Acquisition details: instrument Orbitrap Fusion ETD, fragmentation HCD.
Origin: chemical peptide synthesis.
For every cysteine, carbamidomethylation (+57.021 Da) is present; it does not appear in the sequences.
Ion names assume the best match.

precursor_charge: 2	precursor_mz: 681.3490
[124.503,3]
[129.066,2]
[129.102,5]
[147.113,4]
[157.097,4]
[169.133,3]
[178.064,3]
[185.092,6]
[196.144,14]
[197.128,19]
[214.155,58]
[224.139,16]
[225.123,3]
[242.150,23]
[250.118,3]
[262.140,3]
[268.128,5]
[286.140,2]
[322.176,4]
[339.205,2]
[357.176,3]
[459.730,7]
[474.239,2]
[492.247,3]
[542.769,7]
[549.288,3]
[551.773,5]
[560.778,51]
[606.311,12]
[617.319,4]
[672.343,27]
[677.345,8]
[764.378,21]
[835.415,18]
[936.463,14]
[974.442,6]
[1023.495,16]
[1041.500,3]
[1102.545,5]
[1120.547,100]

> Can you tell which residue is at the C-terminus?
K = lysine.

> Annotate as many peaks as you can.
129.07 → internal AG
129.10 → y(1)-18
147.11 → y(1)
157.10 → internal PS-28
185.09 → internal PS
214.16 → a(2)
224.14 → b(2)-18
225.12 → b(2)-17
242.15 → b(2)
262.14 → y(2)
268.13 → internal PST-18
286.14 → internal PST
322.18 → b(3)-17
339.21 → b(3)
357.18 → internal PSTA
459.73 → y(10)-18^2
549.29 → y(5)
551.77 → y(12)-18^2
560.78 → y(12)^2
606.31 → y(6)
617.32 → y(13)^2
672.34 → parent-18^2
677.35 → y(7)
764.38 → y(8)
835.42 → y(9)
936.46 → y(10)
1023.50 → y(11)
1102.55 → y(12)-18
1120.55 → y(12)

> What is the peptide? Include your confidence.
- QLPSTASAGSSLDK | 99%

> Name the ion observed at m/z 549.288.
The signal at m/z 549.288 is annotated y(5): the last 5 residues (SSLDK), charge 1+.

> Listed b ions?
b2 and b3.